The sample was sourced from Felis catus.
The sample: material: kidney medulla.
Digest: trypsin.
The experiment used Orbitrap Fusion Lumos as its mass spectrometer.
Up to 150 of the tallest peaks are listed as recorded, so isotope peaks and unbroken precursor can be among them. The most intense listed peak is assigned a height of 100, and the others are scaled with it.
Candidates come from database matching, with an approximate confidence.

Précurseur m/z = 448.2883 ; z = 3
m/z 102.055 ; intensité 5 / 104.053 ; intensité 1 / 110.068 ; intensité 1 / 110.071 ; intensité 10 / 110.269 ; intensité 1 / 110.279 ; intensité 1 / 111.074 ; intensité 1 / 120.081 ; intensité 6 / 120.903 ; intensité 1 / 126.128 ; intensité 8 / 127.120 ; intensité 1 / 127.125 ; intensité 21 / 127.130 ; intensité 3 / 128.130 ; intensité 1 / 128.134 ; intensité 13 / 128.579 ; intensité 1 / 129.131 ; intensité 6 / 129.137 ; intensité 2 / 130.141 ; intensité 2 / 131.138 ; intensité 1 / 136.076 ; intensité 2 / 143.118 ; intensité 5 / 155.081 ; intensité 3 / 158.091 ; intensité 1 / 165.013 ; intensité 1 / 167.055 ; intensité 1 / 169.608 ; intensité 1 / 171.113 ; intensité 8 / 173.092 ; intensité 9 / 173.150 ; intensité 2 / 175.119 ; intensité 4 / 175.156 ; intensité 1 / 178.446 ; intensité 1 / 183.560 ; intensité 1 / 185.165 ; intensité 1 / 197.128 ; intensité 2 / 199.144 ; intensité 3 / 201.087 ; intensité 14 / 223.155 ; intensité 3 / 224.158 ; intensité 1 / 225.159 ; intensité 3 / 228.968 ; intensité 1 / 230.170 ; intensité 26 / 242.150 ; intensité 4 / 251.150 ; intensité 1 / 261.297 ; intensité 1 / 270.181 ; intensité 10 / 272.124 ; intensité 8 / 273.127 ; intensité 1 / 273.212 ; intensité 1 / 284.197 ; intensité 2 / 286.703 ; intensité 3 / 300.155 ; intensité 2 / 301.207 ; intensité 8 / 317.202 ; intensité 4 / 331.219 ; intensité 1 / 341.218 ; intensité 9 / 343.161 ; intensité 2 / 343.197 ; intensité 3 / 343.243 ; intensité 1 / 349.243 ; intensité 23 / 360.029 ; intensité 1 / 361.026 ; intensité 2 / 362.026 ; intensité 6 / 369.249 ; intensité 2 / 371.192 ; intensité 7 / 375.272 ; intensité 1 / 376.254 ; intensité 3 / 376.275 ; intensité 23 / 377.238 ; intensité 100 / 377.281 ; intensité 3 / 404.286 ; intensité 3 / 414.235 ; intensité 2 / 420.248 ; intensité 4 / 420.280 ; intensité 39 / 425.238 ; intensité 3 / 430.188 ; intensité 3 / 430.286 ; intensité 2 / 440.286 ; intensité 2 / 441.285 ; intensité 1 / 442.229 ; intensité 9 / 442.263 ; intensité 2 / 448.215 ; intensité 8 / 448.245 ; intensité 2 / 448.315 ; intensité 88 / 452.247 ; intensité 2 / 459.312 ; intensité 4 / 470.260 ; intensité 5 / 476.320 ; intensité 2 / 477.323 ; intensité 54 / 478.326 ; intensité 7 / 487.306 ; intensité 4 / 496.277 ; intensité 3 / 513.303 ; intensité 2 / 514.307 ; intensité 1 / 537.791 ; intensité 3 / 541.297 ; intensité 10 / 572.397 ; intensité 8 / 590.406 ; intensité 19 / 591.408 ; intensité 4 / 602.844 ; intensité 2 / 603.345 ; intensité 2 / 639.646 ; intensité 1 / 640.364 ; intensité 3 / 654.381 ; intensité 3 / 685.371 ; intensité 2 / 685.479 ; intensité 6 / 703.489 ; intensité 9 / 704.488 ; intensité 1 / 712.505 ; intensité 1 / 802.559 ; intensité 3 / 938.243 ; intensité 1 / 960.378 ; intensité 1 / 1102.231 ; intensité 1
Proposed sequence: AEAVVAVLLTK(tmt)
Confidence: 99%
Not ruled out: none found
Modified residues: a TMT 6/10/11-plex tag on K11
Error: -0.3 ppm
Intensity explained: 44%
Bonds covered: 9 of 10
From protein: Fatty acid synthase (FASN, A0ABI7YDG3)
Position in protein: 378-388
Species: Felis catus
Order not shown by the fragments: A1-E2
Fragment annotation:
376.275 → y1
477.323 → y2
590.406 → y3
703.489 → y4
802.559 → y5
201.087 → b2
272.124 → b3
371.192 → b4
470.260 → b5
541.297 → b6
640.364 → b7
459.312 → y2-H2O
572.397 → y3-H2O
286.703 → y3-H2O 2+
685.479 → y4-H2O
343.243 → y4-H2O 2+
452.247 → b5-H2O
173.092 → a2
343.197 → a4
442.263 → a5
513.303 → a6
270.181 → internal-AVV
284.197 → internal-AVL
300.155 → internal-EAV
341.218 → internal-AVVA
369.249 → internal-VVAV
102.055 → immonium E
230.170 → tag ion
126.128 → tag reporter
127.120 → tag reporter
127.125 → tag reporter
127.130 → tag reporter
128.130 → tag reporter
128.134 → tag reporter
129.131 → tag reporter
129.137 → tag reporter
130.141 → tag reporter
131.138 → tag reporter
273.127 → b3 isotope
377.281 → y1 isotope
478.326 → y2 isotope
514.307 → a6 isotope
591.408 → y3 isotope
704.488 → y4 isotope